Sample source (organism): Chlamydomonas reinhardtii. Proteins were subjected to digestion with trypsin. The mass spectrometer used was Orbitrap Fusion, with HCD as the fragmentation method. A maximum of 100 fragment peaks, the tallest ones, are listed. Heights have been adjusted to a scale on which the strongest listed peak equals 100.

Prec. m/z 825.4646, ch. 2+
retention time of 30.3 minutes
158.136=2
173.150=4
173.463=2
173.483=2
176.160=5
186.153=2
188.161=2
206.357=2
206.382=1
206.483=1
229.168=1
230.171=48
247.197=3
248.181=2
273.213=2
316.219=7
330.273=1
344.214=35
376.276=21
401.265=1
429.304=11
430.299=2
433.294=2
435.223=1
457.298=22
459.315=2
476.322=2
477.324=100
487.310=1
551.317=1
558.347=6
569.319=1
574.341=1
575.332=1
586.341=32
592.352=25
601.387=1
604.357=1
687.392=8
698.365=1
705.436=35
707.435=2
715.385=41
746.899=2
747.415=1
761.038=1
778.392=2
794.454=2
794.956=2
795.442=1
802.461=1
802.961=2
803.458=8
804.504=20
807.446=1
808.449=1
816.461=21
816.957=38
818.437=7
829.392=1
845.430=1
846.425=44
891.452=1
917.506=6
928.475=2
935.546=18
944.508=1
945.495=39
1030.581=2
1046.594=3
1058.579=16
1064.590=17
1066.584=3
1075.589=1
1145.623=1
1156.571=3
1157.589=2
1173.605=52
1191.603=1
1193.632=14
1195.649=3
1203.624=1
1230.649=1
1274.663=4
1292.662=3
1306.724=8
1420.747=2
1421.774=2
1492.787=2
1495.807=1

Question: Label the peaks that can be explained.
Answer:
* 230.171 = tag ion
* 316.219 = a1
* 344.214 = b1
* 376.276 = y1
* 429.304 = a2
* 457.298 = b2
* 459.315 = y2-H2O
* 477.324 = y2
* 558.347 = a3
* 569.319 = b3-NH3
* 574.341 = y3-H2O
* 586.341 = b3
* 592.352 = y3
* 687.392 = a4
* 705.436 = y4
* 715.385 = b4
* 804.504 = y5
* 816.461 = prec-H2O 2+
* 816.957 = prec-NH3 2+
* 829.392 = b5-NH3
* 846.425 = b5
* 928.475 = b6-NH3
* 935.546 = y6
* 945.495 = b6
* 1030.581 = a7
* 1058.579 = b7
* 1064.590 = y7
* 1156.571 = b8-NH3
* 1173.605 = b8
* 1193.632 = y8
* 1274.663 = b9
* 1306.724 = y9

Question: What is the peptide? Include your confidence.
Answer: (tmt)-NLEEMVLDTK(tmt)
Confidence: 99%
Other possibilities: n/a

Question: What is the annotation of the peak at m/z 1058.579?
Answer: m/z 1058.579 is identified as b7, representing the first 7 residues (NLEEMVL), charge 1+.

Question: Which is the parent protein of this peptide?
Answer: Large ribosomal subunit protein uL1 (RPL10A, Q9SW75), residues 139 to 148; it is shared, with other genes numbering 1.

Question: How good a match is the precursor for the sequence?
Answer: m/z calculated: 825.4629. Resulting error: +2.1 ppm.

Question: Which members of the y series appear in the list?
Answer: y1, y2, y3, y4, y5, y6, y7, y8 and y9.